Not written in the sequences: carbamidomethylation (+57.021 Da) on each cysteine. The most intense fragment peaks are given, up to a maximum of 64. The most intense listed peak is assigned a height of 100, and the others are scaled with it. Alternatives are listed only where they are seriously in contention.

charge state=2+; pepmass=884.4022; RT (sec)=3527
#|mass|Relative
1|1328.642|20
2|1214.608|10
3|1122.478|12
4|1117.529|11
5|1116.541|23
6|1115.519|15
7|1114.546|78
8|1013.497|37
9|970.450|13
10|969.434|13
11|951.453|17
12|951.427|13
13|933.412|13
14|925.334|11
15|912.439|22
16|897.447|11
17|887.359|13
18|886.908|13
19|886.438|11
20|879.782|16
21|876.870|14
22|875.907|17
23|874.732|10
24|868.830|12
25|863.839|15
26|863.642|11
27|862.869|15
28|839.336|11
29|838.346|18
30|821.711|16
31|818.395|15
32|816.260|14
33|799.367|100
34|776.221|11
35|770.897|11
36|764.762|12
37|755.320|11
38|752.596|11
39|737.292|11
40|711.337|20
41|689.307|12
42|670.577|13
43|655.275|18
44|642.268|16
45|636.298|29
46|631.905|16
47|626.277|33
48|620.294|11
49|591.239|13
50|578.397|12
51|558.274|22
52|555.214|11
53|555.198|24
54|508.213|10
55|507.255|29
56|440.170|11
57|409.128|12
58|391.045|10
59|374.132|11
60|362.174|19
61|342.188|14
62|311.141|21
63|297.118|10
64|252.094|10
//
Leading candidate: FYEDVTTLYEGFQR 99%
Modifications: none
Chemical formula: C82H114N18O26
Matched intensity: 37%
Order not shown by the fragments: F1-Y2, E10-R14
Peaks accounted for: 311.141 b2; 507.255 y8²⁺; 555.214 b4; 636.298 y5; 755.320 b6; 799.367 y6; 838.346 b7-H2O; 875.907 precursor-NH3²⁺; 912.439 y7; 951.453 b8-H2O; 1013.497 y8; 1114.546 y9; 1328.642 y11

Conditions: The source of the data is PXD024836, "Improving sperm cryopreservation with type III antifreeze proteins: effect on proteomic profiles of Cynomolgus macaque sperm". Recorded for this sample: organism: Macaca fascicularis; material: sperm. Digested with trypsin. Spectrometer: timsTOF Pro.